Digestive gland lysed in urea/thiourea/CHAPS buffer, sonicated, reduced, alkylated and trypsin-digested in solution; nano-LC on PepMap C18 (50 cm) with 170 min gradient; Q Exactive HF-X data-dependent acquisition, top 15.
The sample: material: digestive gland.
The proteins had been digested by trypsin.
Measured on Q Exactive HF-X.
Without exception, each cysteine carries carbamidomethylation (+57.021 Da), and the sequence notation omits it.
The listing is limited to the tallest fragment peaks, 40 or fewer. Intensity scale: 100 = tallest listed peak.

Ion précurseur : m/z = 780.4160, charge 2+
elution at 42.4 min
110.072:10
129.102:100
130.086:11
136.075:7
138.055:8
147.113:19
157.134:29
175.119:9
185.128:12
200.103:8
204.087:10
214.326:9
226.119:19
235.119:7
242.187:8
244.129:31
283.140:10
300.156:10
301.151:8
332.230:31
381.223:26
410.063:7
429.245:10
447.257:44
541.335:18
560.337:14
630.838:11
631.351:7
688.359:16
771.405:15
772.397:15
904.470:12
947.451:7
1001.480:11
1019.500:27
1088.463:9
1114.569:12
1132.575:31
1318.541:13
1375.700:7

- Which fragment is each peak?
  [(147.11, "y1"), (332.23, "y3"), (447.26, "y4"), (560.34, "y5"), (904.47, "y8"), (1019.50, "y9"), (1132.58, "y10"), (630.84, "y11++"), (1375.70, "y12"), (688.36, "y12++"), (185.13, "b2"), (300.16, "b3"), (541.34, "b5"), (129.10, "y1-H2O"), (130.09, "y1-NH3"), (429.25, "y4-H2O"), (1001.48, "y9-H2O"), (1114.57, "y10-H2O"), (157.13, "a2"), (771.41, "prec-H2O++"), (242.19, "int(KL)"), (244.13, "int(DK)"), (301.15, "int(N(+0.98)GK)")]

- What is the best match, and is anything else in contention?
  AIDKLDNTEIN(+0.98)GKK
Reliability: very likely, 95%
Close rivals: none